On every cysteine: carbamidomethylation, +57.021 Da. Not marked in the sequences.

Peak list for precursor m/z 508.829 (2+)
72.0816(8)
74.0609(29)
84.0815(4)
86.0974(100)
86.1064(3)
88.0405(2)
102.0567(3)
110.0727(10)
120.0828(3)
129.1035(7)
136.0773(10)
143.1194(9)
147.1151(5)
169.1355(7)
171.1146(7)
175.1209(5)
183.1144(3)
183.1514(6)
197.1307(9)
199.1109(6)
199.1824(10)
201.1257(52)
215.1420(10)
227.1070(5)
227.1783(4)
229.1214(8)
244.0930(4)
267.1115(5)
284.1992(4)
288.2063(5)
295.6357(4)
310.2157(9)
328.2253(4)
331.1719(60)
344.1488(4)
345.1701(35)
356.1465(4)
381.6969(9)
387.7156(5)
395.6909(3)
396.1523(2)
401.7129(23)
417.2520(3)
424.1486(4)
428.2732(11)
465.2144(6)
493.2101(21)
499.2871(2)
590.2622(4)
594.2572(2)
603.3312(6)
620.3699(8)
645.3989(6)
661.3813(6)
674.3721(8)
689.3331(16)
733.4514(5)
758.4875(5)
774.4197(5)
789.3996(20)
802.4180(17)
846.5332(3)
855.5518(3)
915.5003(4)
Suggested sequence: GILITTIASK (prob. 40%); or other (prob. 60%)
Precursor neutral mass: 1015.643 Da
Peak annotations: y1 147.1151 | y6 620.3699 | y7 733.4514 | y8 846.5332 | b2 171.1146 | b3 284.1992 | y1-18 129.1035 | y6-17 603.3312 | a2 143.1194 | int LIT-18 310.2157 | int LIT 328.2253 | immonium T 74.0609 | immonium K-17 84.0815 | immonium L/I 86.0974

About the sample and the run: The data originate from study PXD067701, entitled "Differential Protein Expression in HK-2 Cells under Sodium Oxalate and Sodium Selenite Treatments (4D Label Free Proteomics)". The sample is from Homo sapiens. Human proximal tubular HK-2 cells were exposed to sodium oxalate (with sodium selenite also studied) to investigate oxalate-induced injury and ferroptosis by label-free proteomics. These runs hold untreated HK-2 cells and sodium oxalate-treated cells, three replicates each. Sample conditions: strain: HK-2; material: cells. The enzyme used for digestion was trypsin. The spectra come from Q Exactive, and fragmentation was by HCD.